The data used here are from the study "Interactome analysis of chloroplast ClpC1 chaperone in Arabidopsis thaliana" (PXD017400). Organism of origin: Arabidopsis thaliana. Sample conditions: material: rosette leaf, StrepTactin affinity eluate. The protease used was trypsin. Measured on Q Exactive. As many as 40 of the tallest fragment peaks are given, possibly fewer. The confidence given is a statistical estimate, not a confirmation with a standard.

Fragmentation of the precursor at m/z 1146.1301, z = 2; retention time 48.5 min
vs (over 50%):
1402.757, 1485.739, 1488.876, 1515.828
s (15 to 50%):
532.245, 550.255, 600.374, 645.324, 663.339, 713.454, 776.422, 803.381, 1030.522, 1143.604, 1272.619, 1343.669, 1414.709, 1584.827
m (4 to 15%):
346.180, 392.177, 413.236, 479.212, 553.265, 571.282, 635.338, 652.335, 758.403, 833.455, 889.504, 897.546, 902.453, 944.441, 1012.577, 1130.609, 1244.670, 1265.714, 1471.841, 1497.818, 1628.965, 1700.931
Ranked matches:
- ISYIDAILGTTLKVPTVDGTVD: fairly high, 90%
PTMs: none
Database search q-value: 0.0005
Observed mass: 2290.246 Da
Peak assignments: 803.381 -> y8, 902.453 -> y9, 1030.522 -> y10, 1143.604 -> y11, 1244.670 -> y12, 1402.757 -> y14, 1515.828 -> y15, 758.403 -> y15++, 663.339 -> b6, 776.422 -> b7, 889.504 -> b8, 1488.876 -> b14, 1497.818 -> y15-H2O, 346.180 -> b3-H2O, 645.324 -> b6-H2O, 1130.609 -> b11-H2O, 1471.841 -> b14-NH3, 635.338 -> a6, 479.212 -> int(SYID)